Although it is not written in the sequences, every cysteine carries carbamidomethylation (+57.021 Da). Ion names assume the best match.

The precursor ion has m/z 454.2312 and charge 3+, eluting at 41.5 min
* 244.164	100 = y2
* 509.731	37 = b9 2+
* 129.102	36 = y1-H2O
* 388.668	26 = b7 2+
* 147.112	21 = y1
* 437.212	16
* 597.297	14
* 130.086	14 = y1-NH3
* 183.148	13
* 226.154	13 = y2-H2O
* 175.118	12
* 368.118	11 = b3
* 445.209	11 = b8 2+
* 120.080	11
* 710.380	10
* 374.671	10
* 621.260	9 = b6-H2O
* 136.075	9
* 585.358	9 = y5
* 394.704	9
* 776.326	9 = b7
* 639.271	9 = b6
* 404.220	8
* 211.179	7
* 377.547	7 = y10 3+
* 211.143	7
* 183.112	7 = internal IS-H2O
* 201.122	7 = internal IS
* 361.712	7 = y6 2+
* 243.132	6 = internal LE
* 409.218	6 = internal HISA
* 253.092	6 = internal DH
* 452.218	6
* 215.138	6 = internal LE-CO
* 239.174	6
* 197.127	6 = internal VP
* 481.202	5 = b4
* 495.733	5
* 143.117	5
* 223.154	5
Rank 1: N(deam)DHISAHLEVPK - 0.98
PTMs: deamidation on N1
Chemical formula: C59H93N17O20
Calculated monoisotopic mass: 1359.6783 Da
Precursor error: -4.8 ppm
Backbone bonds with an ion: 9 of 11
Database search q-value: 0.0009
Observed mass: 1359.672 Da

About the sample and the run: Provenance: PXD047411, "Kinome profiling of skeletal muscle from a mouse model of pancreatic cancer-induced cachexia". The sample originates from Mus musculus. Sample conditions: strain: C57BL/6J; material: quadriceps muscle; extract: multiplexed kinase inhibitor bead enrichment. For digestion, trypsin was used. MS2 spectra: HCD, acquired on Q Exactive HF.